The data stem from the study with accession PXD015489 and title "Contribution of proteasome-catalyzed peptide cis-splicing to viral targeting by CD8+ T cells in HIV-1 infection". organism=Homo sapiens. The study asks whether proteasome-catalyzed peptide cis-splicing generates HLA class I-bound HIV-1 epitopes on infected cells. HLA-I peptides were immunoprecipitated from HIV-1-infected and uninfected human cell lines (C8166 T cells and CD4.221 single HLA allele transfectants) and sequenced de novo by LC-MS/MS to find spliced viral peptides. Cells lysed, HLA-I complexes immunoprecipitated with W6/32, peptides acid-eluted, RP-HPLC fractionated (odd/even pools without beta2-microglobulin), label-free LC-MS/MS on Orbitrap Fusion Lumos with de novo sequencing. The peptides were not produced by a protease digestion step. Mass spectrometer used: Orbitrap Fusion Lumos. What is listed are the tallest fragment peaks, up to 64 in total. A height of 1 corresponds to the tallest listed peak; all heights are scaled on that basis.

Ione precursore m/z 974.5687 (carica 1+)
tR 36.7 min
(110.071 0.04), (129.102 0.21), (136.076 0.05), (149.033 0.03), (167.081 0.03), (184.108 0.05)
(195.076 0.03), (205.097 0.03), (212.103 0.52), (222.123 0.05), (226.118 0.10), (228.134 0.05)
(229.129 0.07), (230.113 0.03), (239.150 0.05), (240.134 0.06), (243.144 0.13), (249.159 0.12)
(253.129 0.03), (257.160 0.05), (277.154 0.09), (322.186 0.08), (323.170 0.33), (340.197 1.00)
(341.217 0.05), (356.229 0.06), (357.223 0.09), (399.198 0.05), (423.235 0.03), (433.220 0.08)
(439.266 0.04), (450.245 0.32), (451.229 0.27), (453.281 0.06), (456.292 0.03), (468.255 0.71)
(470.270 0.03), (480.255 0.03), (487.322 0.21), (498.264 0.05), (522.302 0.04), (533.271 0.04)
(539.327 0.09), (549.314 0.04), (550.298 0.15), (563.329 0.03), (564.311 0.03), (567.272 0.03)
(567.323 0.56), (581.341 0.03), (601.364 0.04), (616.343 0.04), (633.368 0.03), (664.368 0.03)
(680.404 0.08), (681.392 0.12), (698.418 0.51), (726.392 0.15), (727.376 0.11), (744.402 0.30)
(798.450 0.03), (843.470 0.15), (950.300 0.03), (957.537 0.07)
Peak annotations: 487.32 is y4 | 601.36 is y5 | 698.42 is y6 | 277.15 is b2 | 616.34 is b5 | 744.40 is b6 | 843.47 is b7 | 341.22 is y3-H2O | 681.39 is y6-NH3 | 726.39 is b6-H2O | 727.38 is b6-NH3 | 249.16 is a2 | 957.54 is p-NH3 | 340.20 is int. PNK | 356.23 is int. KQV | 453.28 is int. LPNK | 468.26 is int. PNKQ | 470.27 is int. NKQV | 567.32 is int. PNKQV | 136.08 is imm. Y
Assignment: YLPNKQVL
Confidence in the match: very high, 99%
Modified residues: none; Theoretical neutral mass: 973.5597 Da; Intensity explained: 55%; Bond coverage: 6 of 7; Source protein: GTP cyclohydrolase 1 (GCH1, P30793); Position in protein: 156-163; Species: Homo sapiens; Order not shown by the fragments: Y1-L2